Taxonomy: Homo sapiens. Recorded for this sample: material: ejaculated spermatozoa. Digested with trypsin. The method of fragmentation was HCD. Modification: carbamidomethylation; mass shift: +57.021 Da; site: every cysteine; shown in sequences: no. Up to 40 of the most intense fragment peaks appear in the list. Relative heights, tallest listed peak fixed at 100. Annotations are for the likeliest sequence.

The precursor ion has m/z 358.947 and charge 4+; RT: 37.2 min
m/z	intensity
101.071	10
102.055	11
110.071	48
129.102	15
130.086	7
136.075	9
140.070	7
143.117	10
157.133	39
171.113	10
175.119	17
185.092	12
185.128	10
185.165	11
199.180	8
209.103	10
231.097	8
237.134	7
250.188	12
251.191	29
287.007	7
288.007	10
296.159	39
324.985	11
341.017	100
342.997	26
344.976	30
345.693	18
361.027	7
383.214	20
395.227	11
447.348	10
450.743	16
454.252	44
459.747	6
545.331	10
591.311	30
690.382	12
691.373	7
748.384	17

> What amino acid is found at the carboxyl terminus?
The residue is arginine (R).

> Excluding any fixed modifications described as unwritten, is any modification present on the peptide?
No modification to report.

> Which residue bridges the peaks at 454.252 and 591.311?
The gap amounts to 137.059; the matching residue is histidine (H) at residue mass 137.059.

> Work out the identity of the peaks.
* 175.12 = y1
* 383.21 = y3
* 454.25 = y4
* 591.31 = y5
* 296.16 = y5 2+
* 690.38 = y6
* 345.69 = y6 2+
* 395.23 = y7 2+
* 459.75 = y8 2+
* 185.13 = b2
* 450.74 = y8-H2O 2+
* 157.13 = a2
* 209.10 = internal HA
* 231.10 = internal TE
* 237.13 = internal VH
* 101.07 = imm(Q)
* 102.06 = imm(E)
* 110.07 = imm(H)

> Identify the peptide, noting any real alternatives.
ALQTTEVVHAHAR
Conf.: very high, 99%
Next best: none found